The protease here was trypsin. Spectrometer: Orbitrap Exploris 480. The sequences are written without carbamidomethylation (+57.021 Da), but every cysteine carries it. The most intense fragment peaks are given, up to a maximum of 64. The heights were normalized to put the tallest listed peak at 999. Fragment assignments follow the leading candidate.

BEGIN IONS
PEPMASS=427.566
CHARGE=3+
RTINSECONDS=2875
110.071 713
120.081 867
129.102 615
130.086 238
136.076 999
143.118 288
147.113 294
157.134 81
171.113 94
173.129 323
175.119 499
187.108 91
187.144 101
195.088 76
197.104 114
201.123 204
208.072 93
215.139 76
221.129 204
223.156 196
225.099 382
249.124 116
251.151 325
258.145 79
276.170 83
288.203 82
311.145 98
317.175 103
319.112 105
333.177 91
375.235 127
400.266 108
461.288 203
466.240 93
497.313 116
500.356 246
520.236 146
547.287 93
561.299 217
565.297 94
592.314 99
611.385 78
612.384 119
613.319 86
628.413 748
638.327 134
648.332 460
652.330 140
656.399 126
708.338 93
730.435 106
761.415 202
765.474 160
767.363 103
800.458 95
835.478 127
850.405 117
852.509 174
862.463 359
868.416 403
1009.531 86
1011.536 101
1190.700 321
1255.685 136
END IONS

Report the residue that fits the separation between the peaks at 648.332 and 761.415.
The residue matching the gap of 113.083 is leucine or isoleucine (L/I), residue mass 113.084.

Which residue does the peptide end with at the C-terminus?
Lysine, written K.

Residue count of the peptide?
Residues: 11.

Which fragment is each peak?
147.113 -> y1, 547.287 -> y4, 648.332 -> y5, 761.415 -> y6, 862.463 -> y7, 1009.531 -> y8, 171.113 -> b2, 129.102 -> y1-H2O, 130.086 -> y1-NH3, 143.118 -> a2, 120.081 -> imm. F

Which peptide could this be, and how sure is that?
VATFTITEDRK
Confidence: firm, 99%

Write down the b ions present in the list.
b2.

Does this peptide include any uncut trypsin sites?
The missed-cleavage count is 1, with no cut after R10.